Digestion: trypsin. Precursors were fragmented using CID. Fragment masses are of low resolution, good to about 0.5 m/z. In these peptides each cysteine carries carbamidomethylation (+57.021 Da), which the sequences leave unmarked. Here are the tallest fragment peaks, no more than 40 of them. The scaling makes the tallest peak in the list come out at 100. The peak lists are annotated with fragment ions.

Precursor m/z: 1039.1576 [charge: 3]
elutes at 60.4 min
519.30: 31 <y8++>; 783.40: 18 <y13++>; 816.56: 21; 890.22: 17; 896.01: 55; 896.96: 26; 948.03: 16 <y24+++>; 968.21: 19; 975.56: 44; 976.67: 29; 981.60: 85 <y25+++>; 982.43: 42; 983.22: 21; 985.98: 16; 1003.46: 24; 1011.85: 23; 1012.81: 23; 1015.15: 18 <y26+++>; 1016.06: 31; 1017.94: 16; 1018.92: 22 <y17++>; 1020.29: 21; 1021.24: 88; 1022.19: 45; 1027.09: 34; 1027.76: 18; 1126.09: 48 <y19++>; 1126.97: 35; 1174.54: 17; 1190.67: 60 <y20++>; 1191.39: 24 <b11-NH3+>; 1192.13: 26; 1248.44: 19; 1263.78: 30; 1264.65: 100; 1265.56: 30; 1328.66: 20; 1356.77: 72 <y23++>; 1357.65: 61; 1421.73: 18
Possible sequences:
* ATTEGQFESQEELVDSNVLPYCNIDKK with an M+1 precursor	likely